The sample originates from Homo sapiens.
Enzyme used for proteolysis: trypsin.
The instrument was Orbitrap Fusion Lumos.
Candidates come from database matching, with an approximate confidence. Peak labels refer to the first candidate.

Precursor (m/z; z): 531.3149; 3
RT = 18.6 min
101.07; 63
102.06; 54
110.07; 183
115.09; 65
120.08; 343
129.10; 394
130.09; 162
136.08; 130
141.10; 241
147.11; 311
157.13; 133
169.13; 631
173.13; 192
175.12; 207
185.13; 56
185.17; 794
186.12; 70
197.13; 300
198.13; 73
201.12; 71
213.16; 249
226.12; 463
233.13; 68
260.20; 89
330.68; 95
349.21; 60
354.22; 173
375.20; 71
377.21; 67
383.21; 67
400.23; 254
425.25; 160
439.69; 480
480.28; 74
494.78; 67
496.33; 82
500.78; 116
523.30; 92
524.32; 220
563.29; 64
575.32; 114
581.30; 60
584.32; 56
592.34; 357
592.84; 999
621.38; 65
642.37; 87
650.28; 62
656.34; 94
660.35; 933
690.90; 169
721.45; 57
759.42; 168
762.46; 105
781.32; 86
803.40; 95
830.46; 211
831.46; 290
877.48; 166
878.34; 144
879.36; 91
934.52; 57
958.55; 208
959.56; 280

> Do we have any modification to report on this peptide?
None to report.

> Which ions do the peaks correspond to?
175.12 y1; 400.23 y3; 563.29 y4; 660.35 y5; 330.68 y5++; 759.42 y6; 830.46 y7; 958.55 y8; 592.34 y10++; 213.16 b2; 383.21 y3-NH3; 185.17 a2; 354.22 PQK internal; 425.25 PQKA internal; 524.32 PQKAV internal; 621.38 PVPQKA internal; 101.07 Q immonium; 136.08 Y immonium

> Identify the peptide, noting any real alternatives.
VLPVPQKAVPYPQR
How sure: confident, 99%

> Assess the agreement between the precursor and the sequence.
Compared with the calculated m/z (531.3155), the error amounts to -1.1 ppm.

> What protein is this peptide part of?
Beta-casein (CSN2, P02666, Bos taurus), residues 185 to 198.